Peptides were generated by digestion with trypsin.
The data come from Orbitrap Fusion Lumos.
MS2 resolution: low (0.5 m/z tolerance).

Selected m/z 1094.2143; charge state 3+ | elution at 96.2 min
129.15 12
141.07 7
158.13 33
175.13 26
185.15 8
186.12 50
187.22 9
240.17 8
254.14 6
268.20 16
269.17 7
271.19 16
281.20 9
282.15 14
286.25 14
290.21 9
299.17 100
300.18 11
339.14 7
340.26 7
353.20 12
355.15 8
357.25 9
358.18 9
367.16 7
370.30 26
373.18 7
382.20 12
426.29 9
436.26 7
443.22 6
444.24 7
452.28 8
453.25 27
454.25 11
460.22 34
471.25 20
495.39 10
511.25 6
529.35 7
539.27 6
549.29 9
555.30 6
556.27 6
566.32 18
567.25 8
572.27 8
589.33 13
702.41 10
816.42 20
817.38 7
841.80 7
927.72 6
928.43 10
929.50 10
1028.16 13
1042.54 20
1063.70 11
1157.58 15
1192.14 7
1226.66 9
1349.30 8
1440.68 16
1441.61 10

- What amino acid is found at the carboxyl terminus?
  R, arginine.

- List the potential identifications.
  NALATLAQDQEASLGDNKPADDLLNLEGLDR
Confidence in the match: 99%

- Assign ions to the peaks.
  175.13 y1 | 290.21 y2 | 460.22 y4 | 589.33 y5 | 702.41 y6 | 816.42 y7 | 929.50 y8 | 1042.54 y9 | 1157.58 y10 | 1440.68 y13 | 841.80 y15++ | 928.43 y17++ | 1028.16 y19++ | 1063.70 y20++ | 1192.14 y22++ | 1349.30 y25++ | 186.12 b2 | 299.17 b3 | 370.30 b4 | 471.25 b5 | 1226.66 b12 | 572.27 y5-NH3 | 281.20 b3-H2O | 282.15 b3-NH3 | 353.20 b4-NH3 | 453.25 b5-H2O | 566.32 b6-H2O | 158.13 a2 | 271.19 a3 | 567.25 b6-H2O isotope | 817.38 y7 isotope | 1441.61 y13 isotope

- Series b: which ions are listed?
  b2, b3, b4, b5 and b12.

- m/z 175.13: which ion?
  m/z: 175.13 | Ion: y1 | Description: the last residue (R), charge 1+

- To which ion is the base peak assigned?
  mz=299.17; ion=b3; description=the first 3 residues (NAL), charge 1+

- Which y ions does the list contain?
  y1, y2, y4, y5, y6, y7, y8, y9, y10, y13, y15, y17, y19, y20, y22 and y25.